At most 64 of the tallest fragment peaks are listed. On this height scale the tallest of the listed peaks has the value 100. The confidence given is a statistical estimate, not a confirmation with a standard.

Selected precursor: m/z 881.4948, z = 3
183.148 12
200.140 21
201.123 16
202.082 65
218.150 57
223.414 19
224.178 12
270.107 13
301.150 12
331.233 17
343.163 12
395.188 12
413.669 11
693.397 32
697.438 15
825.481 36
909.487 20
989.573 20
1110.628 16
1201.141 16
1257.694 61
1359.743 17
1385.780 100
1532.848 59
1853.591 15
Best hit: KLLNDIQWVFPLADRPYLEIAK
Estimated probability: 0.90
Elemental formula: C126H196N30O32
Monoisotopic mass: 2641.4632 Da
Precursor error: -0.2 ppm
Bonds covered: 7 of 21
Protein match: siroheme decarboxylase (NVIE_029650, A0A060HP22)
Protein positions: 15-36
Neutral mass: 2641.463 Da
Stretches of unproven order: K1-L2, L3-Q7, W8-V9, P11-D14, R15-E19, A21-K22
Labelled peaks: y2-H2O at 200.140 | y2-NH3 at 201.123 | y2 at 218.150 | b2-H2O at 224.178 | y3 at 331.233 | int LND at 343.163 | y12²⁺ at 693.397 | b7 at 825.481 | y15²⁺ at 909.487 | y8 at 989.573 | b9 at 1110.628 | y20²⁺ at 1201.141 | b10 at 1257.694 | y12 at 1385.780 | y13 at 1532.848

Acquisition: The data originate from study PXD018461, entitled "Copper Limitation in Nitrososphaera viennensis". Sample origin: Nitrososphaera viennensis EN76. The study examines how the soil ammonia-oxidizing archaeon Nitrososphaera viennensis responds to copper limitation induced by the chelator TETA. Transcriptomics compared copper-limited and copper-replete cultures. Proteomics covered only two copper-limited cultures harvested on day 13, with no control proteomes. Recorded for this sample: strain: EN76; material: cells; treatment: copper limitation (TETA chelator); time: 13 days; extract: TRIzol protein extract. Peptides were generated by digestion with trypsin. Which instrument? Q Exactive Plus. Note that fragments of known charge are reported as if singly charged.